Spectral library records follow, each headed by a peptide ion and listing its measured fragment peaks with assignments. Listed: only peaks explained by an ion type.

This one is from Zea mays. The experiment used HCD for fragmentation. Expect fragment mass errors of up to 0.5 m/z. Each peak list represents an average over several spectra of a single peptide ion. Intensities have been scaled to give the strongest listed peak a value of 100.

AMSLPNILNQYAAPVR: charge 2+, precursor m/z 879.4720
135.94 64 imm. Y
175.15 57 y1 or a2
203.15 24 b2
272.15 61 b3-18
290.14 39 b3
354.27 21 y3-17
371.27 45 y3
442.33 39 y4
500.14 20 b5
513.34 22 y5
676.58 38 y6
678.42 34 y12^2
918.62 57 y8
954.59 29 b9
1031.57 64 y9
1032.66 24 y9 M+1
1144.81 23 y10
1258.65 21 y11
1355.77 100 y12
1356.77 76 y12 M+1
How sure: very high, 99%

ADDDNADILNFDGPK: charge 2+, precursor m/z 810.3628
147.24 24 y1
159.06 15 a2
169.18 12 b2-18
187.12 53 b2
227.12 21 y2-17
244.22 24 y2
284.23 22 y3-17 or b3-18
301.20 100 y3
389.29 15 a4
398.27 12 y4-18
399.25 33 y4-17 or b4-18
416.27 37 y4
417.20 57 b4
418.15 11 b4 M+1
503.30 10 a5
513.25 13 b5-18
514.20 35 b5-17
515.22 13 b5-17 M+1
531.24 23 b5
563.36 28 y5
564.38 12 y5 M+1
585.27 21 b6-17
602.24 16 b6
677.42 57 y6
678.40 22 y6 M+1
717.52 22 y13^2
790.52 99 y7
791.51 49 y7 M+1
903.60 45 y8
904.59 21 y8 M+1
1001.62 10 y9-17
1018.59 85 y9
1019.62 54 y9 M+1
1089.62 39 y10
1090.61 24 y10 M+1
1203.76 14 y11
How sure: very high, 99%

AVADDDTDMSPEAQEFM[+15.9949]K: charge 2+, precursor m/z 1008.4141
143.18 40 a2
147.12 15 y1
171.08 37 b2
242.12 10 b3
294.18 10 y2
357.23 9 b4
441.28 15 y3
472.31 11 b5
570.37 22 y4
571.30 10 y4 M+1
698.41 14 y5
769.40 27 y6
803.46 13 b8
995.54 100 y8
996.61 30 y8 M+1
1082.54 54 y9
1083.54 21 y9 M+1
1213.54 32 y10
1214.60 9 y10 M+1
1328.66 21 y11
How sure: very high, 99%

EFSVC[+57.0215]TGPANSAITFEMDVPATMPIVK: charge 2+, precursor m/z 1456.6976
147.13 7 y1
246.17 16 y2
249.21 9 a2
346.12 10 b3-18
445.30 17 b4-18
456.38 57 y4
457.28 15 y4 M+1
569.43 8 y5-18
587.40 26 y5
588.52 9 y5 M+1
688.55 17 y6
838.57 12 y8-18
856.59 100 y8
857.58 25 y8 M+1
955.62 30 y9
956.69 10 y9 M+1
1053.67 8 y10-17
1070.66 18 y10
1201.69 18 y11
1330.84 11 y12
1477.83 17 y13
1578.95 36 y14
1580.10 13 y14 M+1
1763.01 9 y16
How sure: very high, 99%